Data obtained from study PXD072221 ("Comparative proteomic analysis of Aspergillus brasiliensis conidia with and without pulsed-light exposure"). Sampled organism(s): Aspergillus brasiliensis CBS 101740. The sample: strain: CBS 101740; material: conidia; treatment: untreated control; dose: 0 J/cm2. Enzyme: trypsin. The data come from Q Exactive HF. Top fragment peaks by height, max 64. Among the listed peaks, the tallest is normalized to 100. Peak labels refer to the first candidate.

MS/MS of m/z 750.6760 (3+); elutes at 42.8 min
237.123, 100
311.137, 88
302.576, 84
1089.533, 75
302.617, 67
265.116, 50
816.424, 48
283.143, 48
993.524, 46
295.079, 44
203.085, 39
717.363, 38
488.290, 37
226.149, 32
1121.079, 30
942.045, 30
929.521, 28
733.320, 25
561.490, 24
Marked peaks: {"488.29": "y4", "717.36": "y6 +ND", "816.42": "y7 +V", "929.52": "y8 +L", "1089.53": "y9 +C(cam)", "295.08": "b2 +M(ox)M(ox)"}
Peptide: M(ox)M(ox)QGFGVNTYC(cam)LVNDKGQR, 0.90
Formula: C93H148N28O31S3 | Monoisotopic mass: 2249.0027 Da | Mass error: +1.5 ppm | Source protein: Catalase (ASPBRDRAFT_35995, A0A1L9UYS1) | Protein's organism: Aspergillus brasiliensis | Neutral mass: 2249.006 Da | Residues whose order the peaks leave open: Q3-Y10, N14-D15, K16-R19